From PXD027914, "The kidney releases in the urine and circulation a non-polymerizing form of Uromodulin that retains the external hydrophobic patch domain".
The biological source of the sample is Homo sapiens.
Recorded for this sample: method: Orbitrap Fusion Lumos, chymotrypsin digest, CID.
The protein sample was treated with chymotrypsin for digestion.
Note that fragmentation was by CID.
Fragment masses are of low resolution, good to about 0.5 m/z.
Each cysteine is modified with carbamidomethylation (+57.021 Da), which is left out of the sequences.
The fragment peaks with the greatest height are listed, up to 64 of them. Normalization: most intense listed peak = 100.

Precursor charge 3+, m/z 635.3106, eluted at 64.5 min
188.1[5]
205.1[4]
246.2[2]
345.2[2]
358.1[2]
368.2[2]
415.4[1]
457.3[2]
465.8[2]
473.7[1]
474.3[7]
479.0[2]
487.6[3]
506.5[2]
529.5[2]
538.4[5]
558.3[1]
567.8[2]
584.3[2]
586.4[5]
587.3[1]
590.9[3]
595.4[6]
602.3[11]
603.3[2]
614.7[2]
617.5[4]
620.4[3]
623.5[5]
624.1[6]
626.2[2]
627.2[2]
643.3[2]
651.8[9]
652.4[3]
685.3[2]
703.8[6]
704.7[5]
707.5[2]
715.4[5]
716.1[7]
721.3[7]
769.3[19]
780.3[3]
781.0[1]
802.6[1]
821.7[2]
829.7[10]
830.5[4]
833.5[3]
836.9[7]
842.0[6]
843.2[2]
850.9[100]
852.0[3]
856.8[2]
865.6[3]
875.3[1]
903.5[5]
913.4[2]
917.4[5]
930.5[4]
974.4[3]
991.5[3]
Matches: {"DNKDLECVTNLQEVAR": "99%"}
Mass error: -0.3 ppm | Matched intensity: 15% | Cleavages seen: 6 of 15 | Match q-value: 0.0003 | Protein: Lysosomal protective protein (CTSA, P10619)
Explained peaks: y8++ = 465.8 | y4 = 474.3 | b9++ = 538.4 | y5 = 602.3 | y5 iso1 = 603.3 | b11++ = 651.8 | b13++ = 780.3 | b15++ = 865.6 | y8 = 930.5 | b8 = 974.4